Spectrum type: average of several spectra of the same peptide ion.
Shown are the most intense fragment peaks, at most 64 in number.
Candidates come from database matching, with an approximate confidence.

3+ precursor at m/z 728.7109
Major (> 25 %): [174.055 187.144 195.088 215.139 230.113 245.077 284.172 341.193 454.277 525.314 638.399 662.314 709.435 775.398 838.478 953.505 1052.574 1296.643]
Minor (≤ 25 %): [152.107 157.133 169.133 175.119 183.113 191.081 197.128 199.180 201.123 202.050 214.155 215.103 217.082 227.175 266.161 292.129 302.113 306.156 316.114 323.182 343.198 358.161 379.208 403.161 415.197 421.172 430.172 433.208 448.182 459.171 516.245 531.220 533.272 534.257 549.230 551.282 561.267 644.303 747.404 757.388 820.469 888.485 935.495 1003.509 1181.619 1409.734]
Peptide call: LTW[Dioxidation]TQLLDEVDEALALGHK - 0.99
Chemical formula: C97H154N24O33 | Monoisotopic mass: 2183.1110 Da | Bond coverage: 16 of 18 | Protein: 5-methyltetrahydropteroyltriglutamate--homocysteine methyltransferase (metE, P25665) | Residues: 138-156 | Residues the ladder does not order: L1-T2, H18-K19
Fragment matches: y(9) = 953.505, internal DE = 245.077, y(5) = 525.314, y(3) = 341.193, y(4) = 454.277, y(6) = 638.399, y(7) = 709.435, b(5) = 662.314, y(12) = 1296.643, y(2) = 284.172, a(2) = 187.144, b(6) = 775.398, y(8) = 838.478, internal TQ = 230.113, y(10) = 1052.574, b(2) = 215.139, internal GH = 195.088, b(2)-18 = 197.128, b(5)-18 = 644.303, y(13) = 1409.734, b(3)-18 = 415.197, internal DE-28 = 217.082, internal TQL = 343.198, internal W[Dioxidation]TQ = 448.182, b(6)-18 = 757.388, internal DEA = 316.114, y(11) = 1181.619, y(2)-18 = 266.161, internal LDE = 358.161, b(4)-18 = 516.245, b(4) = 534.257, b(3) = 433.208, b(8) = 1003.509, internal LL-28 = 199.180, internal TW[Dioxidation]TQ = 549.230, internal W[Dioxidation]TQL = 561.267, b(7) = 888.485, y(9)-18 = 935.495, internal TW[Dioxidation]T = 421.172, y(8)-18 = 820.469, internal TW[Dioxidation]T-18 = 403.161, internal LL = 227.175, a(6) = 747.404, internal VD = 215.103, internal ALGH = 379.208, y(3)-18 = 323.182, internal W[Dioxidation]TQ-18 = 430.172, internal DEVD = 459.171

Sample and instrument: Biological source: Escherichia coli. Acquired with HCD fragmentation.